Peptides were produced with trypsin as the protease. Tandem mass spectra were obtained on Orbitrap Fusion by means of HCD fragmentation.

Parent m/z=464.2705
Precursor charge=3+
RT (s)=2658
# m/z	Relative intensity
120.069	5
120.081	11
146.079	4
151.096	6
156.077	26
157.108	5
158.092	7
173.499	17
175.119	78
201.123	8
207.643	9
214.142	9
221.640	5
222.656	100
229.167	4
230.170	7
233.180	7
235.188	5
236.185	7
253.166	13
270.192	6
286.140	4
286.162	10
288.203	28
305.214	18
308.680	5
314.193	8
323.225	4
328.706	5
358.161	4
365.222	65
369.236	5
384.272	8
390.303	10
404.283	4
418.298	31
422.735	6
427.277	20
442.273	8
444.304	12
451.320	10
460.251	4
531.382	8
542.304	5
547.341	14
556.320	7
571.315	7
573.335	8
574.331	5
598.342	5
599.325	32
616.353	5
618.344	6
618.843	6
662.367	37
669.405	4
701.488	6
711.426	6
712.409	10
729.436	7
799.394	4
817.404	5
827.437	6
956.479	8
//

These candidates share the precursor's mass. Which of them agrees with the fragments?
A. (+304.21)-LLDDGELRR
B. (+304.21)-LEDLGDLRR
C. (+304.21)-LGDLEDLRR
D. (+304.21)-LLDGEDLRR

Option B, (+304.21)-LEDLGDLRR.

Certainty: 0.99
Ions assigned:
175.119  y1
444.304  y3
222.656  y3++
616.353  y5
308.680  y5++
729.436  y6
365.222  y6++
422.735  y7++
418.298  b1
547.341  b2
662.367  b3
157.108  y1-H2O
158.092  y1-NH3
314.193  y2-NH3
427.277  y3-NH3
214.142  y3-NH3++
542.304  y4-NH3
598.342  y5-H2O
599.325  y5-NH3
711.426  y6-H2O
712.409  y6-NH3
827.437  y7-NH3
956.479  y8-NH3
390.303  a1
270.192  int. LR
286.140  int. DLG
358.161  int. EDL
305.214  cleaved tag